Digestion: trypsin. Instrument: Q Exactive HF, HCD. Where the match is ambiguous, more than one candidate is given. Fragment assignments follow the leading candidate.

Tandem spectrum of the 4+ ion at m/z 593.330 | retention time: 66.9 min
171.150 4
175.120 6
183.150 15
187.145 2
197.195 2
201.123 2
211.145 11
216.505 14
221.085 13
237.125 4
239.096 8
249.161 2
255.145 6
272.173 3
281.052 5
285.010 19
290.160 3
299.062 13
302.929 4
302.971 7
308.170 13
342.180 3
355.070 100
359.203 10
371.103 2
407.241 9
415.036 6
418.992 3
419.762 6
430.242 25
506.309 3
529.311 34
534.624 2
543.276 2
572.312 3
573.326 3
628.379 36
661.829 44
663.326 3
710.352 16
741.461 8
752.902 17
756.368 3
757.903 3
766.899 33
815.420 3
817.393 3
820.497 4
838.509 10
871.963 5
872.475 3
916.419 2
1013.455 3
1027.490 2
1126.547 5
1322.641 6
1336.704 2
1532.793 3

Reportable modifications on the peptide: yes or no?
No modification to report.

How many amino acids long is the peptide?
22 residues in total.

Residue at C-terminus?
Residue: arginine (R).

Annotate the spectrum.
175.120  y1
183.150  int PL-28
211.145  int PL
255.145  y2-17
272.173  y2
290.160  b3-18
308.170  b3
342.180  y3-17
359.203  y3
407.241  b4
419.762  y8^2
430.242  y4
506.309  b5
529.311  y5
628.379  y6
661.829  b12^2
710.352  b13^2
741.461  y7
757.903  b14-18^2
766.899  b14^2
815.420  b15^2
820.497  y8-18
838.509  y8
871.963  b16^2
1322.641  b12
1532.793  b14

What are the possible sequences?
- GLHVVEIREECGPLPIVVASPR 99%